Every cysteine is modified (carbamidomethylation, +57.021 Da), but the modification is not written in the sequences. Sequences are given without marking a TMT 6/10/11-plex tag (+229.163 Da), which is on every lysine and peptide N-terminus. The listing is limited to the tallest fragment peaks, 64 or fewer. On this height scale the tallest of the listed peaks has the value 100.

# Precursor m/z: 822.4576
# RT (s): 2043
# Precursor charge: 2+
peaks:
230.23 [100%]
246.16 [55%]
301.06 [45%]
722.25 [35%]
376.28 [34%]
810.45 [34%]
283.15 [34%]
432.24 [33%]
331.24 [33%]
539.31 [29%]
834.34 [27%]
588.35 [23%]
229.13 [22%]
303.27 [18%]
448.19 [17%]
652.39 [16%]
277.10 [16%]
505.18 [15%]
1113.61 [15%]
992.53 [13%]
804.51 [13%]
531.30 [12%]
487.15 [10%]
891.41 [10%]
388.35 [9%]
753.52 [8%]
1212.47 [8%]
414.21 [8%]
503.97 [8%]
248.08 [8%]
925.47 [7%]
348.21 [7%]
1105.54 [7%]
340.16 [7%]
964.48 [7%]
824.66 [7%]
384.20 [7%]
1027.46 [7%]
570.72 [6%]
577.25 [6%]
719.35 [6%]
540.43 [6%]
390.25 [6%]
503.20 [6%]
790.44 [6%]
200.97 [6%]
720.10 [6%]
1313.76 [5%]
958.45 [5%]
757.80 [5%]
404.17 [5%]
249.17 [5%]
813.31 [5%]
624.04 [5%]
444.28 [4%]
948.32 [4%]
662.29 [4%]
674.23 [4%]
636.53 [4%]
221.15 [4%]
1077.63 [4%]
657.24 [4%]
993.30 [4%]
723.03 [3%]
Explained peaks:
376.28 → y1 +K
539.31 → y2 +Y
652.39 → y3 +L
753.52 → y4 +T
810.45 → y5 +G
925.47 → y6 +D
1113.61 → y8 +GM
1313.76 → y10 +TV
657.24 → y10 2+
331.24 → b1 +T
432.24 → b2 +T
531.30 → b3 +V
588.35 → b4 +G
719.35 → b5 +M
834.34 → b6 +D
891.41 → b7 +G
992.53 → b8 +T
1105.54 → b9 +L
414.21 → b2-H2O
303.27 → a1
404.17 → a2
964.48 → a8
1077.63 → a9
540.43 → y2 iso1
Top candidate: TTVGMDGTLYK (confidence 99%)
Modified residues: only the fixed ones
Explained intensity: 41%
Cleavages seen: 10 of 10
Protein match: Hexokinase HKDC1 (Hkdc1, Q91W97)
Residues: 408-418
Precursor neutral mass: 1642.901 Da
Order taken from the database: none

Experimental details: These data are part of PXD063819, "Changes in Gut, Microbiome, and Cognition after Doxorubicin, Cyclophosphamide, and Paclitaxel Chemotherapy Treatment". The biological source of the sample is Mus musculus. Peptides were produced with trypsin as the protease. Instrument: Orbitrap Eclipse. Fragments were measured at unit resolution, so match them within 0.5 m/z.